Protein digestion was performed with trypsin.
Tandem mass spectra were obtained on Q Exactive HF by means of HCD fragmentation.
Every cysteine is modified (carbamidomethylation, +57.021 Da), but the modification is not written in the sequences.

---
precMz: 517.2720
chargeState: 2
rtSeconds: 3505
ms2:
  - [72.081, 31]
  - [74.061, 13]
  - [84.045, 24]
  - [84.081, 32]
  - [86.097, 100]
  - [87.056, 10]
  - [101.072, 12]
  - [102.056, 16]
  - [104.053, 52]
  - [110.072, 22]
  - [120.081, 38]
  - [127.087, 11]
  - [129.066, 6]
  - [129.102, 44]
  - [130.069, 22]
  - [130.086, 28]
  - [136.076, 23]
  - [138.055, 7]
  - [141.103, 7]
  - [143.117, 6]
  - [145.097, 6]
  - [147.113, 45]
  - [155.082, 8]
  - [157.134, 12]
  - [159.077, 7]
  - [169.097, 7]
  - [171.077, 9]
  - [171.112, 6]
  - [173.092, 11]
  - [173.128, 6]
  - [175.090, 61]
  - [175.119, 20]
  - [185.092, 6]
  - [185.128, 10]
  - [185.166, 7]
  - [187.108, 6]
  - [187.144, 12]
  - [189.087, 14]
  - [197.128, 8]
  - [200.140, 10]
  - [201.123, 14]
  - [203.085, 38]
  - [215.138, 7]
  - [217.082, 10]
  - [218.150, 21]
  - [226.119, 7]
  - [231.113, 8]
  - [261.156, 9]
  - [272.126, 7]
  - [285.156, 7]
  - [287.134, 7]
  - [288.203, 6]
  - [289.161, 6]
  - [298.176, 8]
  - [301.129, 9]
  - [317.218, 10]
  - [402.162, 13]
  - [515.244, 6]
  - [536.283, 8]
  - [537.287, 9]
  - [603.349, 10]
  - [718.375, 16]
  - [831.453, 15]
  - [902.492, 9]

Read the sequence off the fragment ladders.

The 2+ precursor ion, m/z 517.2720, has neutral mass 1032.529 Da.

y series, C-terminal residue first, counted from water plus a proton (19.018):
y1 147.113: +128.095 = K
y2 218.150: +71.037 = A
y3 317.218: +99.068 = V
y(n) 603.349: +286.131 = an unassigned stretch
y(n) 718.375: +115.026 = D
y(n) 831.453: +113.078 = L/I
y(n) 902.492: +71.039 = A
Difference between MH+ and the last y ion: 131.04 = M

These steps get as far as MALD{286.131}VAK, leaving the gaps open. Each L may be isoleucine.

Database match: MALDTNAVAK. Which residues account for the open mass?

286.131 Da is TNA, whose residues add up to 286.128.
Total: 1032.527 Da calculated, 1032.529 Da from the precursor.

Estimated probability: 99%
Fragment assignments: {"y(1)+": 147.113, "y(2)+": 218.150, "y(3)+": 317.218, "y(6)+": 603.349, "y(7)+": 718.375, "y(8)+": 831.453, "y(9)+": 902.492, "b(2)+": 203.085, "y(1)-H2O+": 129.102, "y(1)-NH3+": 130.086, "y(2)-H2O+": 200.140, "y(2)-NH3+": 201.123, "a(2)+": 175.090, "int(AV-CO)": 143.117, "int(AL-CO)": 157.134, "int(AV)": 171.112, "int(AL)": 185.128, "int(DT-CO)": 189.087, "int(DT)": 217.082, "int(NAV)": 285.156, "int(TNA)": 287.134, "int(DTNA)": 402.162, "immonium V": 72.081, "immonium T": 74.061, "immonium K-NH3": 84.081, "immonium L/I": 86.097, "immonium N": 87.056, "immonium M": 104.053}